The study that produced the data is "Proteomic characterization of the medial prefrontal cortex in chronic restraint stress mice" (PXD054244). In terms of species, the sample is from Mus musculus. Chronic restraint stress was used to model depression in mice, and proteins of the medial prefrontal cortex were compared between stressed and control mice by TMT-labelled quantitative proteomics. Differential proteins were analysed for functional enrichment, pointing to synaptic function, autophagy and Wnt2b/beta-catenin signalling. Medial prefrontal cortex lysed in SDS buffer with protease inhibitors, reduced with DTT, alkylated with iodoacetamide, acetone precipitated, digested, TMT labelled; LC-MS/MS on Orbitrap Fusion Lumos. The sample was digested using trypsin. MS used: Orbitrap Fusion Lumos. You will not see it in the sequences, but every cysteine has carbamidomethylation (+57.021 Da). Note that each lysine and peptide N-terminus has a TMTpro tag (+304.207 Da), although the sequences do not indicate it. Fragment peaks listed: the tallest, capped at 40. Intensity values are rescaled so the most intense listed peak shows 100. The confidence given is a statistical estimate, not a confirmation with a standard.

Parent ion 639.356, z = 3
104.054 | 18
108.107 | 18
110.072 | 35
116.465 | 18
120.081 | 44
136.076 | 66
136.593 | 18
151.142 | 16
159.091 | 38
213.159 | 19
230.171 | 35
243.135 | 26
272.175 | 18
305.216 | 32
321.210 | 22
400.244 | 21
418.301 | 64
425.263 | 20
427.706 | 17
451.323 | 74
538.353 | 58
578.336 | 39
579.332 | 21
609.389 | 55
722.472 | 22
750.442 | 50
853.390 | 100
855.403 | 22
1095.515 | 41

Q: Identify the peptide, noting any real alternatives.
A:
1) ICCDLEVLASK [99%]

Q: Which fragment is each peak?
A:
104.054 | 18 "n/a"
108.107 | 18 "n/a"
110.072 | 35 "n/a"
116.465 | 18 "n/a"
120.081 | 44 "n/a"
136.076 | 66 "n/a"
136.593 | 18 "n/a"
151.142 | 16 "n/a"
159.091 | 38 "n/a"
213.159 | 19 "int. VL"
230.171 | 35 "n/a"
243.135 | 26 "int. LE"
272.175 | 18 "n/a"
305.216 | 32 "whole tag"
321.210 | 22 "n/a"
400.244 | 21 "n/a"
418.301 | 64 "b1"
425.263 | 20 "n/a"
427.706 | 17 "n/a"
451.323 | 74 "y1"
538.353 | 58 "y2"
578.336 | 39 "b2"
579.332 | 21 "n/a"
609.389 | 55 "y3"
722.472 | 22 "y4"
750.442 | 50 "n/a"
853.390 | 100 "b4"
855.403 | 22 "n/a"
1095.515 | 41 "b6"